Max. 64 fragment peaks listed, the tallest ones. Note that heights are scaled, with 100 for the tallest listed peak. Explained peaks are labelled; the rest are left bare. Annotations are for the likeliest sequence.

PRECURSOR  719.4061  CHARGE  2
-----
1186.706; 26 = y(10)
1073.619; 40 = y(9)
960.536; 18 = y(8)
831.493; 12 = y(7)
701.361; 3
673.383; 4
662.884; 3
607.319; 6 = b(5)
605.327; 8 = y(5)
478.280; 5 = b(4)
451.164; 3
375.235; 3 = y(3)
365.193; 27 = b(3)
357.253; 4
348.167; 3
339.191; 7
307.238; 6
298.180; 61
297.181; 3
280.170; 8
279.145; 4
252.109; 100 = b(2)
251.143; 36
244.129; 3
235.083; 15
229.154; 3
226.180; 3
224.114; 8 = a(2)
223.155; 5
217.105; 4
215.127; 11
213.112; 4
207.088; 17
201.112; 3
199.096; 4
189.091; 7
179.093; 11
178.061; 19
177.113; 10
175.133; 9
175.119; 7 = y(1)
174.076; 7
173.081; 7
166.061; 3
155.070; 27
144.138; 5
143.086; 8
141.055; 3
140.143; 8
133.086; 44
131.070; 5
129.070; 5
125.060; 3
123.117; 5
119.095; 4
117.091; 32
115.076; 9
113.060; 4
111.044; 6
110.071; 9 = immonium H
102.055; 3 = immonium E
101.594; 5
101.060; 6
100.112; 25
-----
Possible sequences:
1) GH(cam)ILELLTEVTR (60%)
2) (cam)-GHILELLTEVTR (10%)
The peaks do not settle the modification site.
Precursor neutral mass: 1436.798 Da

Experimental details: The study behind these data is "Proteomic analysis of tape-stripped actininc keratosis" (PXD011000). The sample was taken from Homo sapiens. Recorded for this sample: material: skin stratum corneum (tape strip); clinical group: normal skin. Proteins were digested with trypsin. Measured on Q Exactive (HCD).